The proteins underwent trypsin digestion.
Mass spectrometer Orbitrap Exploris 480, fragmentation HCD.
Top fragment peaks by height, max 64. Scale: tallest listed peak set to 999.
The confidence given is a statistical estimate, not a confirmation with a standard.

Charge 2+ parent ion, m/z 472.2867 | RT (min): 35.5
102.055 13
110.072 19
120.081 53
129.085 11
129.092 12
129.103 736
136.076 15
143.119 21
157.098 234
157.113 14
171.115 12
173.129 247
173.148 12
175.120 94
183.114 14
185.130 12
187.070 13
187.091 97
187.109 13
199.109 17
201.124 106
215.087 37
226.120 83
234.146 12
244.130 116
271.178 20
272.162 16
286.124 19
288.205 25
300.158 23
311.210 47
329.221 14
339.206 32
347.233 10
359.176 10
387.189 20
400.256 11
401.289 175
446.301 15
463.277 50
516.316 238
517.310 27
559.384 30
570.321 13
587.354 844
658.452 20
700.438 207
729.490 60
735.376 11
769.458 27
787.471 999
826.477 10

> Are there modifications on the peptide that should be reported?
No reportable modification.

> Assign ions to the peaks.
a2 129.103 | b2 157.098 | internal SL-CO 173.129 | y1 175.120 | internal SL-H2O 183.114 | internal LA 185.130 | internal AD 187.070 | internal VS 187.109 | internal SL 201.124 | b3-H2O 226.120 | b3 244.130 | y2-NH3 271.178 | internal SLA 272.162 | y2 288.205 | internal LAD 300.158 | b4-H2O 339.206 | internal SLAD 387.189 | y3 401.289 | parent-H2O++ 463.277 | y4 516.316 | y5 587.354 | y6 700.438 | y7 787.471

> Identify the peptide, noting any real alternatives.
GVSLADILR
Probability: 0.99

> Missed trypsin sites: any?
None present.

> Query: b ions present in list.
b2 and b3.

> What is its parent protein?
tRNA uridine 5-carboxymethylaminomethyl modification enzyme MnmG (mnmG, Q72B11, Nitratidesulfovibrio vulgaris), residues 511 to 519.

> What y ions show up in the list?
y1, y2, y3, y4, y5, y6 and y7.